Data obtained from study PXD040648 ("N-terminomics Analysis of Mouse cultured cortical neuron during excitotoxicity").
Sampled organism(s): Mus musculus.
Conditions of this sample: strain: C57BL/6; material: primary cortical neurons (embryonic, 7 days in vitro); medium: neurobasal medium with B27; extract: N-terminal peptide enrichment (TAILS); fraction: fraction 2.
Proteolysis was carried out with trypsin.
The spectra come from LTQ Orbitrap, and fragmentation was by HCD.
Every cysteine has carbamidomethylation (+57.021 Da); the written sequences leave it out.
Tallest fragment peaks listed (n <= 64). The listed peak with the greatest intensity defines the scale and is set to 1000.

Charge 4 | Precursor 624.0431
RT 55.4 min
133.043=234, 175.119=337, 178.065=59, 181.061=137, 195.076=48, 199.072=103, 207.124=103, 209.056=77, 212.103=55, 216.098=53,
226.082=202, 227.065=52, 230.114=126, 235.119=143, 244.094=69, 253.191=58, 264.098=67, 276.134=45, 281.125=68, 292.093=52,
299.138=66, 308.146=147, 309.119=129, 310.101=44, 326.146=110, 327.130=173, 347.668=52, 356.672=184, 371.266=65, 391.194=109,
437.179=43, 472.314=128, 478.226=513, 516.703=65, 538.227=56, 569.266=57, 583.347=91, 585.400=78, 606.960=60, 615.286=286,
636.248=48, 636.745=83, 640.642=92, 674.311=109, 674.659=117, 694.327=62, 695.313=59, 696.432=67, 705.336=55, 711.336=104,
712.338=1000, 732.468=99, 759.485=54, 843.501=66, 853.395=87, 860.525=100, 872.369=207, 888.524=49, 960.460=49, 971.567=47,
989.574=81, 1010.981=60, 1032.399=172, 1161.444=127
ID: ENTQTTIK[Dimethyl]LFQECCPHSTDR
P(correct): 0.85
Could also be: another sequence or form (prob. 0.15)
Molecular formula: C103H165N31O37S2
Precursor error: +0.4 ppm
Matched intensity: 73%
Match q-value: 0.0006
From protein: Heterogeneous nuclear ribonucleoprotein K (Hnrnpk, P61979)
Location: 172-191
Precursor neutral mass: 2492.143 Da
Order not shown by the fragments: E1-N2, T3-Q4, K8-Q11, T18-D19
Matched peaks: 133.043 -> immonium C(cam) | 175.119 -> y1 | 207.124 -> PH-CO internal | 212.103 -> TQ-H2O internal | 216.098 -> a2 | 226.082 -> b2-H2O | 227.065 -> b2-NH3 | 230.114 -> TQ internal | 235.119 -> PH internal | 244.094 -> b2 | 276.134 -> FQ internal | 299.138 -> y5-H2O++ | 308.146 -> y5++ | 326.146 -> HST internal | 327.130 -> b3-H2O | 347.668 -> y6-H2O++ | 356.672 -> y6++ | 371.266 -> TIK[Dimethyl] internal | 391.194 -> y3 | 472.314 -> TTIK[Dimethyl] internal | 478.226 -> y4 | 516.703 -> y8++ | 538.227 -> PHSTD internal | 569.266 -> y13+++ | 606.960 -> y14+++ | 615.286 -> y5 | 636.248 -> y10-H2O++ | 636.745 -> y10-NH3++ | 640.642 -> y15+++ | 694.327 -> y6-H2O | 695.313 -> y6-NH3 | 712.338 -> y6 | 853.395 -> y13++ | 872.369 -> y7 | 960.460 -> y15++ | 1010.981 -> y16++ | 1032.399 -> y8 | 1161.444 -> y9